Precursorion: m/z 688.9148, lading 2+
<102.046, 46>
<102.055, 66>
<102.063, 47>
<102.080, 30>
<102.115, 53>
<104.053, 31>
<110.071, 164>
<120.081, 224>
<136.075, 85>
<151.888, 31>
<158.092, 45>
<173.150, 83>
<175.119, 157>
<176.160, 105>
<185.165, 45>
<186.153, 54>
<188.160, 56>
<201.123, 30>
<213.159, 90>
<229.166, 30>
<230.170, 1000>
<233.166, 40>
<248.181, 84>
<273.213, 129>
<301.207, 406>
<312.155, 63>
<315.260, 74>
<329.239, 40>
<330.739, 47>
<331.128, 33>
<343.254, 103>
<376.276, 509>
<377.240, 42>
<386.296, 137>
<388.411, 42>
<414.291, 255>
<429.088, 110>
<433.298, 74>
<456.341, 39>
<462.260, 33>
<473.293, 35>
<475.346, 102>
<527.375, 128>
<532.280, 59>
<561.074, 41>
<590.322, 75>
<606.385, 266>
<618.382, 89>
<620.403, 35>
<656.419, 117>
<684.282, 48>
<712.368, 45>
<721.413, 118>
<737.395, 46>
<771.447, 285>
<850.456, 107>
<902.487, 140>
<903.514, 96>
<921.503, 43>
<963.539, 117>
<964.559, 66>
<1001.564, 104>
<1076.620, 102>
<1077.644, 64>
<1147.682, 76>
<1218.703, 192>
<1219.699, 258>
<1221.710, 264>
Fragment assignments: {"230.170": "intact tag", "376.276": "y(1)", "301.207": "b(1)", "771.447": "b(5)", "606.385": "y(3)", "414.291": "b(2)", "902.487": "b(6)", "386.296": "a(2)", "273.213": "a(1)", "527.375": "b(3)", "721.413": "y(4)", "656.419": "b(4)", "963.539": "y(6)", "850.456": "y(5)", "1001.564": "b(7)", "475.346": "y(2)", "1076.620": "y(7)", "102.055": "imm(E)", "104.053": "imm(M)"}
Match: [+229.1629]-AILEDMVK[+229.1629]
ID confidence: very strong
Not ruled out: none
Chemical formula: C56[13C]8H111N11[15N]2O17S
Monoisotopic mass: 1375.8151 Da
Precursor error: -0.0 ppm
Backbone bonds with an ion: 7 of 7
Protein: Long-chain-fatty-acid--CoA ligase 1 (Acsl1, P18163)
Position in protein: 634-641
Protein's organism: Rattus norvegicus
Measured neutral mass: 1375.815 Da

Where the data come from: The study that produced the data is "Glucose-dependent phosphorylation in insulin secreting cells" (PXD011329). This one is from Rattus norvegicus. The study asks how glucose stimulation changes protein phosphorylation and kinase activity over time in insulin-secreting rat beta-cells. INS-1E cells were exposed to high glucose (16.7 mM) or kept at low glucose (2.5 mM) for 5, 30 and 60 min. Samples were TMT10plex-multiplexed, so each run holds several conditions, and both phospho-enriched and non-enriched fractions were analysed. Sample details: strain: INS-1E; material: cell lysate; medium: Krebs-Ringer bicarbonate HEPES buffer; multiplexed conditions: high glucose 16.7 mM and low glucose 2.5 mM at 5, 30 and 60 min. Proteins were proteolysed with trypsin. Note that the instrument was LTQ Orbitrap Elite.